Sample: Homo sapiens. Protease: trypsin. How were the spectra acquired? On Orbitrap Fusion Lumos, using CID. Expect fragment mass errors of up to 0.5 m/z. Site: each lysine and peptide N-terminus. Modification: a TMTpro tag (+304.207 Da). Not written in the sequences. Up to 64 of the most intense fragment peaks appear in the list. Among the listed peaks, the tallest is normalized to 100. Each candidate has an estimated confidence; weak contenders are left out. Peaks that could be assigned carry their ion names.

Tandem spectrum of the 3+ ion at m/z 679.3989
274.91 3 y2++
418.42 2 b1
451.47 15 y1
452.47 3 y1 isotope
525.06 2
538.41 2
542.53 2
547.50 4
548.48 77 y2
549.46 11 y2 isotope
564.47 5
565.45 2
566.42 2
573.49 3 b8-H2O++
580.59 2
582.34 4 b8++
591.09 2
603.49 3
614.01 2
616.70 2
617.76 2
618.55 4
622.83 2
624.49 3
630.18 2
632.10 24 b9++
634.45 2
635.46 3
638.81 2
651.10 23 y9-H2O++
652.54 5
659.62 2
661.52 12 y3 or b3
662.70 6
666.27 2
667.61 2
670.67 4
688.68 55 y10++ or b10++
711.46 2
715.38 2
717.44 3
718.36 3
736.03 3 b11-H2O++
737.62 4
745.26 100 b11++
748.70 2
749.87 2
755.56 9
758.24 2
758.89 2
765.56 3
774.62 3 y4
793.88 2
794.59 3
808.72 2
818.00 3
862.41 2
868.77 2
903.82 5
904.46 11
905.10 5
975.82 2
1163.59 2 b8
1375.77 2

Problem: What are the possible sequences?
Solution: {"LGWGSGWDVLLPK": "confident, 99%"}

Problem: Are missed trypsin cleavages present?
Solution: It has none.

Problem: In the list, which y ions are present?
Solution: y1, y2 and y4.